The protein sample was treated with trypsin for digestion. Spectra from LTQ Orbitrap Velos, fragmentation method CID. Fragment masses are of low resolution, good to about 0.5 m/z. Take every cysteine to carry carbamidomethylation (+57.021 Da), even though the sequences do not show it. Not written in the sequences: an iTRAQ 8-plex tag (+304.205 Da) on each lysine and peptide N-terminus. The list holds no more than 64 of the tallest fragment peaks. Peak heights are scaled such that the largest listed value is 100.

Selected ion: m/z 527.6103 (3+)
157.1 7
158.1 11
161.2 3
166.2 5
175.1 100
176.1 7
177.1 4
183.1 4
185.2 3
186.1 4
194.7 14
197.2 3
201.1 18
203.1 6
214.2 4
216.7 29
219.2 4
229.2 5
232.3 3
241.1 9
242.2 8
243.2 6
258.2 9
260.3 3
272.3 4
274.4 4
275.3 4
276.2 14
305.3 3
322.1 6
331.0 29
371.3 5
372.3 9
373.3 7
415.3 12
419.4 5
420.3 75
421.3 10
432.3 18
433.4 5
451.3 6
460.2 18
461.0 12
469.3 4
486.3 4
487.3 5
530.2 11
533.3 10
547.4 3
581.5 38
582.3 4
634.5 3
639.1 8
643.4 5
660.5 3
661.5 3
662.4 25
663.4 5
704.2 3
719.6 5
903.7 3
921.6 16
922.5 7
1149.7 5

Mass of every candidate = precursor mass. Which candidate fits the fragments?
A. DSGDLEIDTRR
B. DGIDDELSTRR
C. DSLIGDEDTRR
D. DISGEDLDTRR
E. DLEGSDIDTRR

The answer is E. Count the b and y ions that match: 14 for A, 10 for B, 11 for C, 14 for D and 17 for E.

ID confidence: almost certain, 99%
Ions assigned: 158.1 = y1-NH3 | 166.2 = y2++ | 175.1 = y1 | 216.7 = y3++ | 274.4 = y4++ | 331.0 = y5++ | 415.3 = y3-NH3 | 420.3 = b1 | 421.3 = b1 M+1 | 432.3 = y3 | 433.4 = y3 M+1 | 460.2 = y8++ | 530.2 = y4-NH3 | 533.3 = b2 | 547.4 = y4 | 581.5 = y10++ | 634.5 = a3 | 660.5 = y5 | 662.4 = b3 | 663.4 = b3 M+1 | 704.2 = b10++ | 719.6 = b4 | 921.6 = b6 | 922.5 = b6 M+1 | 1149.7 = b8